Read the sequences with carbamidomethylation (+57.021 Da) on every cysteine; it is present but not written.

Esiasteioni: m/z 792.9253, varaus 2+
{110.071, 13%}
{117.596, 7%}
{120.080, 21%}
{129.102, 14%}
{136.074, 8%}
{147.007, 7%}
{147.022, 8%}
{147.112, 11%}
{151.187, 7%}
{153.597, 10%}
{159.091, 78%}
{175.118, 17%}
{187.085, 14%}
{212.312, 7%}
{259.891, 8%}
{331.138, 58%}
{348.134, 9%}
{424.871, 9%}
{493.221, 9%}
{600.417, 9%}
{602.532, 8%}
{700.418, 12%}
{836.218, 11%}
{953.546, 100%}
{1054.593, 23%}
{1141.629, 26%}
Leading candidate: SGWLSTPGVALQAAAR [fairly high, 90%]
PTMs: none | Molecular formula: C70H113N21O21 | Calculated mass: 1583.8420 Da | Precursor error: -3.7 ppm | Matched intensity: 60% | Backbone bonds with an ion: 5 of 15 | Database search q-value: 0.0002 | Organism: Nitrospira moscoviensis | Neutral mass: 1583.836 Da
Fragment matches:
{110.071, 13%} <unassigned>
{117.596, 7%} <unassigned>
{120.080, 21%} <unassigned>
{129.102, 14%} <unassigned>
{136.074, 8%} <unassigned>
{147.007, 7%} <unassigned>
{147.022, 8%} <unassigned>
{147.112, 11%} <unassigned>
{151.187, 7%} <unassigned>
{153.597, 10%} <unassigned>
{159.091, 78%} <imm. W>
{175.118, 17%} <y1>
{187.085, 14%} <unassigned>
{212.312, 7%} <unassigned>
{259.891, 8%} <unassigned>
{331.138, 58%} <b3>
{348.134, 9%} <unassigned>
{424.871, 9%} <unassigned>
{493.221, 9%} <unassigned>
{600.417, 9%} <unassigned>
{602.532, 8%} <unassigned>
{700.418, 12%} <unassigned>
{836.218, 11%} <unassigned>
{953.546, 100%} <y10>
{1054.593, 23%} <y11>
{1141.629, 26%} <y12>

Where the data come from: Organism of origin: Nitrospira moscoviensis. The digestion used trypsin. For these measurements the instrument was Q Exactive.